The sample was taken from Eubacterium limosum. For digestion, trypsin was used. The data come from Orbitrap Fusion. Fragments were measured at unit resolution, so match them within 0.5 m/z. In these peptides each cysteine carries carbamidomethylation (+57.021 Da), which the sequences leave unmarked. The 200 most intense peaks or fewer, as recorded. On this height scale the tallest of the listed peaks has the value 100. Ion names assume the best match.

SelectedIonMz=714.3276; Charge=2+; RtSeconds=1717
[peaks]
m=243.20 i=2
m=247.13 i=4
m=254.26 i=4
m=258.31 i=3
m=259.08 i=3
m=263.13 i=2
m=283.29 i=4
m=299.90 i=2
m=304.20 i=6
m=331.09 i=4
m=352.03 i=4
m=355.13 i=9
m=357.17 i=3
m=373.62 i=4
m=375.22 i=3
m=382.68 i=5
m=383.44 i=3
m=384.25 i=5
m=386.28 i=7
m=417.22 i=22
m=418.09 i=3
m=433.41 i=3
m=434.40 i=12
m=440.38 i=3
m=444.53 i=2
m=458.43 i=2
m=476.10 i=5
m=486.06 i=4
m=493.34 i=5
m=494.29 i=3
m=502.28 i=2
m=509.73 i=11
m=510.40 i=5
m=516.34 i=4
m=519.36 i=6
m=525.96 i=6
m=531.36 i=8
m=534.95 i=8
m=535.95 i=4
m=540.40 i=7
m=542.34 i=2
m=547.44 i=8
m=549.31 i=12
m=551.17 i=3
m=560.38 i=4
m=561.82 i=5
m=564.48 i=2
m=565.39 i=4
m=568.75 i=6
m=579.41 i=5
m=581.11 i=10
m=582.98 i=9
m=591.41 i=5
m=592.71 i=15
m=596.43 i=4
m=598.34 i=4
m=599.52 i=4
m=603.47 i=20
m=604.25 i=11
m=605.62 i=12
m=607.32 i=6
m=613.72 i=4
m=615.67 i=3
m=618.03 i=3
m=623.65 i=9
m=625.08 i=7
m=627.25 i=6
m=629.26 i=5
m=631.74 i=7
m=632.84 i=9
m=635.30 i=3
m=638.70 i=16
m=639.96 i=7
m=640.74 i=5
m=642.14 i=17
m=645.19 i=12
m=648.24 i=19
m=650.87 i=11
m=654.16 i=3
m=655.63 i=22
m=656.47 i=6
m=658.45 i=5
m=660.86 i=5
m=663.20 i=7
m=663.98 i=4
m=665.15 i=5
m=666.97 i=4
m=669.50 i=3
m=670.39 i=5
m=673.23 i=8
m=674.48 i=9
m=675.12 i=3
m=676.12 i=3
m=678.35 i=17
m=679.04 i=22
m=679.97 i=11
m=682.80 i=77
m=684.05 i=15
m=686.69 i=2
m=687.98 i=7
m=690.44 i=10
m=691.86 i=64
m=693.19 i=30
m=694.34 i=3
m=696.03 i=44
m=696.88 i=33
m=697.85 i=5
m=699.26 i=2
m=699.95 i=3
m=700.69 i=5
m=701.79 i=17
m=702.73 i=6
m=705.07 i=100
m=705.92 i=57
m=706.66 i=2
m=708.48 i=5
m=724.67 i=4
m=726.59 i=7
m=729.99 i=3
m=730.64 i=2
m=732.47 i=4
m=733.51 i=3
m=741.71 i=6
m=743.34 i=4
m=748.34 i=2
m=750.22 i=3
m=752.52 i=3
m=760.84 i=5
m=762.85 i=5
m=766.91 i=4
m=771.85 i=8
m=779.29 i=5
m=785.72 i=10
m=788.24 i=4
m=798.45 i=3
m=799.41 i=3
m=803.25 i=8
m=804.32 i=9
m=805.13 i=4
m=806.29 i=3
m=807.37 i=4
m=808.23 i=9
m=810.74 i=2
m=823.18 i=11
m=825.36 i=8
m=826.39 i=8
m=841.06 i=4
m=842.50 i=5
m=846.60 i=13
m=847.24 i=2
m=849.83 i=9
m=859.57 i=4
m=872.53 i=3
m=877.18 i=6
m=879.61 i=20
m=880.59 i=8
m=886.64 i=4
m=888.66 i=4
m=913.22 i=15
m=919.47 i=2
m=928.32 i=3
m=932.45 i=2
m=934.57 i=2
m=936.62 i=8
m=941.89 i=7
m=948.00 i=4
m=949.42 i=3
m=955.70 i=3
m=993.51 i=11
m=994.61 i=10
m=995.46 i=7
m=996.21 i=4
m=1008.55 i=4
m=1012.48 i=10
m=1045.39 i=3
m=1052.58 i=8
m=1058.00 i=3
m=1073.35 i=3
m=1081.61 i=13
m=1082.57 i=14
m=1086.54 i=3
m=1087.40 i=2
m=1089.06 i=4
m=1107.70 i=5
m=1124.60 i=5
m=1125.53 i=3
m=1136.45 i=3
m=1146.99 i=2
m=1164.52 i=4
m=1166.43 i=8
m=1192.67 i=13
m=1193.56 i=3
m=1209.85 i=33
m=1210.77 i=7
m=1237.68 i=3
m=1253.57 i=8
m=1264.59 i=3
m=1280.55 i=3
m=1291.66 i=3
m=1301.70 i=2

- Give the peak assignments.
  304.20 y2, 417.22 b4-NH3 or y3, 434.40 b4, 516.34 y4, 531.36 b5-H2O, 549.31 b5, 603.47 y5, 605.62 y10++, 678.35 b6-H2O, 679.04 y11++, 705.07 parent-H2O++, 732.47 y6, 808.23 b7-NH3, 825.36 b7, 879.61 y7, 880.59 y7 isotope, 993.51 b9-H2O, 1081.61 y9, 1124.60 b10, 1125.53 b10 isotope, 1192.67 y10-NH3, 1193.56 y10-NH3 isotope, 1209.85 y10, 1210.77 y10 isotope, 1253.57 b11

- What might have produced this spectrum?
  #1 AM[+15.9949]QSDFESVLER | 99%

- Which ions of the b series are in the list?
  b4, b5, b7, b10 and b11.

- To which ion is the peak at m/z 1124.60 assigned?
  m/z 1124.60 corresponds to b10, i.e. the first 10 residues (AMQSDFESVL), charge 1+.

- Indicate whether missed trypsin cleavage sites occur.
  There are none.